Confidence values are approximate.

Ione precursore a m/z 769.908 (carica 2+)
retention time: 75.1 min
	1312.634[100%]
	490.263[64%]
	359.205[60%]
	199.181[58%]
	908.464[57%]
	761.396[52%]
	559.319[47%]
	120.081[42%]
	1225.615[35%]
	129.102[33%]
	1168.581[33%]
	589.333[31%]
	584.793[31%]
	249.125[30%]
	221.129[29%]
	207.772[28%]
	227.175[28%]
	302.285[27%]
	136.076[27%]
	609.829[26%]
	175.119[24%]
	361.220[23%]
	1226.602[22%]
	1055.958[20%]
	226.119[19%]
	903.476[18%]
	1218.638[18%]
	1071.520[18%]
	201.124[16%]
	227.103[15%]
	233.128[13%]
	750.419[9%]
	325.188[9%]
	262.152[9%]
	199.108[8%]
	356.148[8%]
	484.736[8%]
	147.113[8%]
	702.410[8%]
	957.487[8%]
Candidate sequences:
  LLSGPYFW[+15.9949]SLPSR (75%)
Measured neutral mass: 1537.801 Da
Interpreted peaks:
	1312.634[100%] <y11+>
	490.263[64%] <unassigned>
	359.205[60%] <y3+>
	199.181[58%] <a2+>
	908.464[57%] <y7+>
	761.396[52%] <y6+>
	559.319[47%] <y5+>
	120.081[42%] <imm F>
	1225.615[35%] <unassigned>
	129.102[33%] <unassigned>
	1168.581[33%] <y9+>
	589.333[31%] <unassigned>
	584.793[31%] <y9++>
	249.125[30%] <unassigned>
	221.129[29%] <unassigned>
	207.772[28%] <unassigned>
	227.175[28%] <b2+>
	302.285[27%] <unassigned>
	136.076[27%] <imm Y>
	609.829[26%] <unassigned>
	175.119[24%] <y1+>
	361.220[23%] <unassigned>
	1226.602[22%] <unassigned>
	1055.958[20%] <unassigned>
	226.119[19%] <unassigned>
	903.476[18%] <unassigned>
	1218.638[18%] <unassigned>
	1071.520[18%] <y8+>
	201.124[16%] <LS internal>
	227.103[15%] <unassigned>
	233.128[13%] <unassigned>
	750.419[9%] <unassigned>
	325.188[9%] <unassigned>
	262.152[9%] <y2+>
	199.108[8%] <unassigned>
	356.148[8%] <unassigned>
	484.736[8%] <unassigned>
	147.113[8%] <unassigned>
	702.410[8%] <unassigned>
	957.487[8%] <unassigned>

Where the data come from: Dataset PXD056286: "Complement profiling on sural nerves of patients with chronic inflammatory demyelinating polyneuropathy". Species sampled: Homo sapiens. Sample details: material: sural nerve. Peptides were generated by digestion with trypsin. Fragmentation by HCD; spectra measured on Q Exactive HF.